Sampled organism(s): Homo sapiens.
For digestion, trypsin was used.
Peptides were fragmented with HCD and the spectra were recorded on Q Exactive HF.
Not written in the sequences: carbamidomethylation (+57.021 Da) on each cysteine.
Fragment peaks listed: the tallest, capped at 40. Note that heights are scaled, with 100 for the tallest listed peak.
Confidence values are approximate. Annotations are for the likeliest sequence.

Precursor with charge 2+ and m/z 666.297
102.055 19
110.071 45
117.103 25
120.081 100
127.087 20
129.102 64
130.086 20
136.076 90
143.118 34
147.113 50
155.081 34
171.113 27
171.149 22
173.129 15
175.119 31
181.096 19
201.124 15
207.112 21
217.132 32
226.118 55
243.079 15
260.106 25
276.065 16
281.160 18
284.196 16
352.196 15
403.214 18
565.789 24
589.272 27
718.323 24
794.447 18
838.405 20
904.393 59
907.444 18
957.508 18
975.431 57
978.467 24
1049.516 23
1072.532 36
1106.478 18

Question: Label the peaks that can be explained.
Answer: 102.055 immonium E; 127.087 a2+; 155.081 b2+; 175.119 y1+; 226.118 b3+; 403.214 y3+; 589.272 y5+; 718.323 y6+; 904.393 y7+; 975.431 y8+; 1106.478 y9+

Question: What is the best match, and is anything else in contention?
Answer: GPAMAWEGEPMR
Posterior probability: 0.99

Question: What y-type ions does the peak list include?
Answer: y1, y3, y5, y6, y7, y8 and y9.